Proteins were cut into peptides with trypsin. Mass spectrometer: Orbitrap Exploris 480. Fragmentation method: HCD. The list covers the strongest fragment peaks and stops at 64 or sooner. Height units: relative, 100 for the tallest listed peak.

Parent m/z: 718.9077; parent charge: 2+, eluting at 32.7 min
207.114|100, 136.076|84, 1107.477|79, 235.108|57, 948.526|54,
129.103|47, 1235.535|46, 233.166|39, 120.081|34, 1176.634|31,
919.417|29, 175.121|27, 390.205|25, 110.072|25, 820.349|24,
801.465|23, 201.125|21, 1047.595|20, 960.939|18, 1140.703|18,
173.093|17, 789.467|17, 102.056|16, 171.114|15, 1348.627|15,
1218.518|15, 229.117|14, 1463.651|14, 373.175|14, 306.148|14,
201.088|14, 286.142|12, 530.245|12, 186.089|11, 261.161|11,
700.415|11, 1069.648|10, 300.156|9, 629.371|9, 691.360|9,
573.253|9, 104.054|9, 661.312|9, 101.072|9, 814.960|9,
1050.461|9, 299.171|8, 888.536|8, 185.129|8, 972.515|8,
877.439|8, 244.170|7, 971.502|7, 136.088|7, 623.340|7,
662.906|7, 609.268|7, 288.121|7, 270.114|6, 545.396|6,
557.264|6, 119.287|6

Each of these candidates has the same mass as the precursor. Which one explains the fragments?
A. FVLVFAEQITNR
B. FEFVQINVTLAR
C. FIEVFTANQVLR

Answer: C
How many b and y ions does each candidate match? 3 for A, 1 for B and 9 for C.

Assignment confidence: very likely
Peak labels: 101.07 imm. Q; 102.06 imm. E; 120.08 imm. F; 175.12 y1; 233.17 a2; 261.16 b2; 390.21 b3; 629.37 y5; 700.42 y6; 801.47 y7; 948.53 y8; 1047.60 y9; 1176.63 y10